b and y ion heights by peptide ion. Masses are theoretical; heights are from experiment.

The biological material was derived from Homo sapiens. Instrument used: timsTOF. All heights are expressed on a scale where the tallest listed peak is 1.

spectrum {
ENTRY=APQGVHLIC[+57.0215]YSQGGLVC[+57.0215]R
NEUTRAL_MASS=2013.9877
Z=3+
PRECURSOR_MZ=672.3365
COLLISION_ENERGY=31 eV
mz        Abund     annotation
335.150   0.52      y2
395.205   0.43      y7^2
408.740   0.65      b8^2
434.218   0.26      y3
453.246   0.65      b5
488.755   1.00      b9^2
520.253   0.75      y9^2
547.302   0.33      y4
570.287   0.74      b10^2
590.305   0.50      b6
600.268   0.78      y10^2
604.324   0.74      y5
613.803   0.45      b11^2
661.345   0.78      y6
677.832   0.37      b12^2
703.389   0.50      b7
706.343   0.41      b13^2
781.882   0.69      y13^2
789.404   0.84      y7
791.396   0.40      b15^2
816.473   0.47      b8
876.436   0.33      y8
923.956   0.93      y16^2
972.483   0.38      y17^2
976.503   0.74      b9
1039.499  0.31      y9
1139.567  0.55      b10
1226.599  0.28      b11
1354.657  0.22      b12
}

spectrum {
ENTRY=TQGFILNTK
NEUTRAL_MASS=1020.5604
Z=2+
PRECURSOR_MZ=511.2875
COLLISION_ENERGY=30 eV
mz        Abund     annotation
230.114   1.00      b2
287.135   0.21      b3
362.203   0.47      y3
475.287   0.90      y4
547.287   0.45      b5
588.372   0.65      y5
735.440   0.58      y6
792.461   0.44      y7
}

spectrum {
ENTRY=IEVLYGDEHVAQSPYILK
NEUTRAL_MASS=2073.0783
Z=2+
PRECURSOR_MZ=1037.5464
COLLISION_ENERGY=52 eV
mz        Abund     annotation
342.202   0.57      b3
373.281   0.51      y3
455.286   0.78      b4
618.350   0.31      b5
633.397   0.84      y5
720.429   0.94      y6
790.398   0.43      b7
848.488   0.28      y7
919.441   1.00      b8
919.525   0.72      y8
1018.593  0.39      y9
1056.500  0.10      b9
1155.568  0.53      b10
1155.652  0.33      y10
1284.695  0.24      y11
1619.806  0.34      y14
}

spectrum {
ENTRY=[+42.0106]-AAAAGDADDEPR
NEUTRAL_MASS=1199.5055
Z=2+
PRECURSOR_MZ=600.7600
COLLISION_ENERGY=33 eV
mz        Abund     annotation
256.129   0.35      b3
272.172   0.39      y2
327.166   0.59      b4
384.188   0.16      b5
401.214   1.00      y3
516.241   0.55      y4
631.268   0.60      y5
702.305   0.27      y6
817.332   0.29      y7
874.354   0.84      y8
945.391   0.27      y9
1016.428  0.14      y10
}

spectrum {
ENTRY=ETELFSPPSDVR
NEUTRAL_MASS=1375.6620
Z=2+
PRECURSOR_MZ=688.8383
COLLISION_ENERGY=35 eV
mz        Abund     annotation
274.187   0.21      y2
360.140   1.00      b3
389.214   0.25      y3
473.224   0.30      b4
573.299   0.27      y5
620.293   0.38      b5
670.352   0.72      y6
757.384   0.59      y7
904.452   0.40      y8
1017.536  0.16      y9
1247.627  0.13      y11
}

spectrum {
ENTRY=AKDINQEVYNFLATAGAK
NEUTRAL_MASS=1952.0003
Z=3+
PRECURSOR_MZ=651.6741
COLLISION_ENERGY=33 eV
mz        Abund     annotation
315.166   0.36      b3
316.192   0.45      y7^2
346.208   0.50      y4
400.201   0.67      b7^2
428.250   0.35      b4
447.256   0.53      y5
518.293   1.00      y6
542.293   0.34      b5
588.288   0.65      b10^2
631.377   0.36      y7
778.446   0.50      y8
799.394   0.23      b7
892.489   0.66      y9
898.463   0.43      b8
1055.552  0.76      y10
1061.526  0.18      b9
1154.620  0.63      y11
1175.569  0.07      b10
1322.638  0.29      b11
}

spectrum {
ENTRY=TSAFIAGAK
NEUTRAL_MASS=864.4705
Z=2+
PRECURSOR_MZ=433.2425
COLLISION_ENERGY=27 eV
mz        Abund     annotation
346.208   1.00      y4
459.293   0.43      y5
606.361   0.62      y6
677.398   0.36      y7
764.430   0.47      y8
}